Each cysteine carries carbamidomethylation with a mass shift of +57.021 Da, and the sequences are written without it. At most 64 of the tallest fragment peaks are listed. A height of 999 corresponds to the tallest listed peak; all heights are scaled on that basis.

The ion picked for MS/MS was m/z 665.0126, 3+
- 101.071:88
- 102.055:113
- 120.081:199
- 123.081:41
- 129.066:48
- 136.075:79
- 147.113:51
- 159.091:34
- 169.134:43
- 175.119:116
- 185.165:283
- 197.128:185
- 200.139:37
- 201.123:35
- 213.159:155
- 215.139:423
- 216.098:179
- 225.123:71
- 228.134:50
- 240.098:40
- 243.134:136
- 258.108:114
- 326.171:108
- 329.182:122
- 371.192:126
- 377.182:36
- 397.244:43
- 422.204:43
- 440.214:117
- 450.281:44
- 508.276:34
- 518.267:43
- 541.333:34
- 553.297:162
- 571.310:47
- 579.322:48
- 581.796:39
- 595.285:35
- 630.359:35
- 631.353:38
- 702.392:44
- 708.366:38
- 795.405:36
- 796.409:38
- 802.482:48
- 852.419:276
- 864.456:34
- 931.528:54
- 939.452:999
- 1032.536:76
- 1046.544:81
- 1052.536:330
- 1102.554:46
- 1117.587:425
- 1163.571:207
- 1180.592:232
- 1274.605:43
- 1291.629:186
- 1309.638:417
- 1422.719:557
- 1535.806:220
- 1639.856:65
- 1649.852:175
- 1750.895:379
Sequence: ELTNLLEQISGSEEFKR
Conf.: 99%
Mods: none | Molecular formula: C86H141N23O31 | Calculated mass: 1992.0164 Da | Precursor error: -0.2 ppm | Explained intensity: 75% | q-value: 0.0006 | Measured neutral mass: 1992.016 Da | Residues the ladder does not order: E1-L2, F15-K16
Annotation:
- 101.071:88 = imm Q
- 102.055:113 = a1
- 120.081:199 = imm F
- 123.081:41 = ?
- 129.066:48 = ?
- 136.075:79 = ?
- 147.113:51 = ?
- 159.091:34 = ?
- 169.134:43 = ?
- 175.119:116 = y1
- 185.165:283 = ?
- 197.128:185 = ?
- 200.139:37 = int. NL-CO
- 201.123:35 = int. IS
- 213.159:155 = ?
- 215.139:423 = a2
- 216.098:179 = int. TN
- 225.123:71 = b2-H2O
- 228.134:50 = int. NL
- 240.098:40 = int. EQ-H2O
- 243.134:136 = b2
- 258.108:114 = int. EQ
- 326.171:108 = b3-H2O
- 329.182:122 = int. LTN
- 371.192:126 = int. LEQ
- 377.182:36 = ?
- 397.244:43 = ?
- 422.204:43 = ?
- 440.214:117 = b4-H2O
- 450.281:44 = y3
- 508.276:34 = ?
- 518.267:43 = ?
- 541.333:34 = ?
- 553.297:162 = b5-H2O
- 571.310:47 = b5
- 579.322:48 = y4
- 581.796:39 = y10-H2O^2+
- 595.285:35 = ?
- 630.359:35 = ?
- 631.353:38 = ?
- 702.392:44 = ?
- 708.366:38 = y5
- 795.405:36 = y6
- 796.409:38 = b7-NH3
- 802.482:48 = ?
- 852.419:276 = y7
- 864.456:34 = ?
- 931.528:54 = ?
- 939.452:999 = y8
- 1032.536:76 = ?
- 1046.544:81 = ?
- 1052.536:330 = y9
- 1102.554:46 = ?
- 1117.587:425 = ?
- 1163.571:207 = y10-NH3
- 1180.592:232 = y10
- 1274.605:43 = ?
- 1291.629:186 = y11-H2O
- 1309.638:417 = y11
- 1422.719:557 = y12
- 1535.806:220 = y13
- 1639.856:65 = ?
- 1649.852:175 = y14
- 1750.895:379 = y15

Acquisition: In terms of species, the sample is from Nicotiana benthamiana. Sample details: material: leaf nuclear fractions and isolated Cajal bodies; extract: fluorescence-activated sorted nuclei and particles, crosslink reversed; method: label-free, Orbitrap Exploris 480, top20 HCD; pooled peak list. The protease used was trypsin. Processing: isotope clusters collapsed and converted to charge 1; other peaks left as measured.